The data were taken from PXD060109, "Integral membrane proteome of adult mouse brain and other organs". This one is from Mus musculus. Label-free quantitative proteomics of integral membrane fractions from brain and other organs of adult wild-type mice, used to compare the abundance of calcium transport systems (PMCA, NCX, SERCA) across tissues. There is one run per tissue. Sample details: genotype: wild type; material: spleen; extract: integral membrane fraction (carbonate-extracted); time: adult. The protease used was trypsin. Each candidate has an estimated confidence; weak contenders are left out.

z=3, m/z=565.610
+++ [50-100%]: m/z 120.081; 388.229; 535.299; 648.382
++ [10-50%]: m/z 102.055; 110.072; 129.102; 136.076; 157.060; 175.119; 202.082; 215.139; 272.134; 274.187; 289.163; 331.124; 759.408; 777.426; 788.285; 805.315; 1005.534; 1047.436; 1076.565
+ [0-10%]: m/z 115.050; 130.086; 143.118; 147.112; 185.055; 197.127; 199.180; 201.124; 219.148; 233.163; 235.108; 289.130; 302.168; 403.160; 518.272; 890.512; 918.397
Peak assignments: y1+ = 175.119 | y2+ = 289.163 | y3+ = 388.229 | y4+ = 535.299 | y5+ = 648.382 | y6+ = 777.426 | y7+ = 890.512 | y8+ = 1005.534 | y9+ = 1076.565 | b2+ = 202.082 | b3+ = 331.124 | b7+ = 805.315 | b7++ = 403.160 | b8+ = 918.397 | b9+ = 1047.436 | y2-NH3+ = 272.134 | y4-NH3+ = 518.272 | y6-H2O+ = 759.408 | b2-NH3+ = 185.055 | b7-NH3+ = 788.285 | int C[Carbamidomethyl]K = 289.130 | imm(E) = 102.055 | imm(F) = 120.081
Interpretation: SNEC[Carbamidomethyl]KADIELFVNR
Probability correct: 99%
Competing matches: none found
Mods: carbamidomethylation on C4; Chemical formula: C71H115N21O25S; Explained intensity: 73%; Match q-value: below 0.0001; Protein match: Transmembrane 9 superfamily member 2 (Tm9sf2, P58021); Taxon: Mus musculus